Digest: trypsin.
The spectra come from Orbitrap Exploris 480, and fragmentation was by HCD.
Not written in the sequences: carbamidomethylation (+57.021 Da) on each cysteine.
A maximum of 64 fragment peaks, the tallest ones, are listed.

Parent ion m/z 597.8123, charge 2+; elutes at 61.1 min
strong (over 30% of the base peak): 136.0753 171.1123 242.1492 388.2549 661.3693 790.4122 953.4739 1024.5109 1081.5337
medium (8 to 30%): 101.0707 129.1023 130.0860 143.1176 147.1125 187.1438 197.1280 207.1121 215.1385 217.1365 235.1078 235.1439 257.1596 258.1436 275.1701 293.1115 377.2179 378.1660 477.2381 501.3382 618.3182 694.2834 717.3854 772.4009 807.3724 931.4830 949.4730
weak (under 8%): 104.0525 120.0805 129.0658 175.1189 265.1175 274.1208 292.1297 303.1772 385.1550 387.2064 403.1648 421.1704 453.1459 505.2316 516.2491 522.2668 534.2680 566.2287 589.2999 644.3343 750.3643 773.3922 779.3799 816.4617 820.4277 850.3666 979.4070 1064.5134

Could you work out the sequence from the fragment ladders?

A precursor at m/z 597.8123 with charge 2+ means a neutral mass of 1193.610 Da.

Take water plus a proton (19.018) as the start and read the y series from the C-terminus:
y1 147.1125: +128.0947 = K
y2 275.1701: +128.0576 = Q
y3 388.2549: +113.0848 = L/I
y4 501.3382: +113.0833 = L/I
y5 661.3693: +160.0311 = C(+57.02)
y6 790.4122: +129.0429 = E
y7 953.4739: +163.0617 = Y
y8 1024.5109: +71.0370 = A
y9 1081.5337: +57.0228 = G
Whole peptide (MH+) minus the last y ion: 113.08 = L/I

Starting from a proton (1.007), the b series reads from the N-terminus:
b2 171.1123: +170.1050 = a gap (could be A + V, or G + L/I, in either order)
b3 242.1492: +71.0369 = A
b? 694.2834: +452.1342 = residues not identified by this step
b? 807.3724: +113.0890 = L/I
From the last b ion to the whole peptide (MH+, less water): 369.23 = residues not identified by this step

For the matched peptide, LGAYECILQK, the calculated mass is 1193.611 Da. Caveat: nothing in these steps tells L from I.

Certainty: 0.99
Assigned peaks: imm Q (101.07), int(GA) (129.07), y1-H2O (129.10), y1-NH3 (130.09), imm Y (136.08), a2 (143.12), y1 (147.11), b2 (171.11), int(AY-CO) (207.11), int(AY) (235.11), b3 (242.15), y2-H2O (257.16), y2-NH3 (258.14), int(YE-CO) (265.12), int(CI) (274.12), y2 (275.17), int(GAY) (292.13), int(YE) (293.11), int(ECI-H2O) (385.16), int(CIL) (387.21), y3 (388.25), int(ECI) (403.16), int(GAYE) (421.17), int(YEC) (453.15), y7++ (477.24), y4 (501.34), b5-H2O (516.25), int(YECI) (566.23), precursor-NH3++ (589.30), y5 (661.37), b6 (694.28), y6-H2O (772.40), y6 (790.41), b7 (807.37), y7 (953.47), y8 (1024.51), y9-NH3 (1064.51), y9 (1081.53)
Another precursor seems to contribute: VYDVVISDGAR, charge 2, m/z 597.31; its peaks: y1 (175.12), y3 (303.18), b3 (378.17), y5 (505.23), y6 (618.32), y7 (717.39), y9 (931.48)